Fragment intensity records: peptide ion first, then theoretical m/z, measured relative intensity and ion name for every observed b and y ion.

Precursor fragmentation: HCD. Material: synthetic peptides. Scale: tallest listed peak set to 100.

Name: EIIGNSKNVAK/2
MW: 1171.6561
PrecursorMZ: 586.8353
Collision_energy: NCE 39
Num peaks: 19
147.1128 36 y1
218.1499 35 y2
243.1339 68 b2
317.2183 10 y3
323.6978 2 y6²⁺
356.2180 3 b3
380.7192 5 y7²⁺
409.2299 27 y8²⁺
431.2613 37 y4
465.7720 20 y9²⁺
559.3562 17 y5
614.3144 22 b6
646.3882 30 y6
742.4094 3 b7
760.4312 18 y7
817.4526 100 y8
856.4523 5 b8
930.5367 48 y9
955.5208 2 b9

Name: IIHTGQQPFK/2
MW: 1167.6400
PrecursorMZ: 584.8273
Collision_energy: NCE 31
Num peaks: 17
147.1128 9 y1
227.1754 5 b2
294.1812 4 y2
364.2343 23 b3
389.7140 4 b7²⁺
391.2340 25 y3
465.2820 3 b4
471.7432 100 y8²⁺
519.2925 11 y4
528.2853 14 y9²⁺
647.3511 1 y5
650.3621 3 b6
704.3726 25 y6
778.4206 10 b7
805.4203 48 y7
942.4792 37 y8
1022.5418 2 b9

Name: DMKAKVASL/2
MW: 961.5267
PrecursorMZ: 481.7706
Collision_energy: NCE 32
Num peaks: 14
132.1019 57 y1
219.1339 89 y2
247.0747 13 b2
358.7369 21 y7²⁺
372.7073 18 b7²⁺
424.2571 46 y8²⁺
446.2068 20 b4
517.3344 27 y5
574.3018 14 b5
588.3715 100 y6
673.3702 15 b6
716.4665 83 y7
744.4073 24 b7
831.4393 20 b8

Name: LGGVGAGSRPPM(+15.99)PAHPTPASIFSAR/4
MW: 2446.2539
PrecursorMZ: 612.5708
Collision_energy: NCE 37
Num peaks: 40
171.1128 54 b2
175.1190 12 y1
228.1343 64 b3
246.1561 2 y2
327.2027 4 b4
333.1881 4 y3
424.7349 30 y8²⁺
475.2587 4 y9²⁺
480.2565 14 y4
523.7851 5 y10²⁺
592.3146 7 y11²⁺
593.3406 7 y5
597.3084 1 b13²⁺
599.3148 3 b8
665.0073 4 y19³⁺
676.3595 4 y13²⁺
680.3726 26 y6
688.6863 3 y20³⁺
707.6935 13 y21³⁺
740.7162 1 y22³⁺
751.4097 17 y7
755.4158 2 b9
758.3881 2 b24³⁺
759.7234 3 y23³⁺
778.7306 7 y24³⁺
846.9299 3 y16²⁺
848.4625 100 y8
884.4516 4 b19²⁺
949.5101 12 y9
968.4965 1 y18²⁺
984.5096 5 b21²⁺
997.0073 1 y19²⁺
1032.5258 2 y20²⁺
1046.5629 95 y10
1061.0365 2 y21²⁺
1110.5708 1 y22²⁺
1167.5922 3 y24²⁺
1183.6218 8 y11
1254.6589 1 y12
1351.7117 2 y13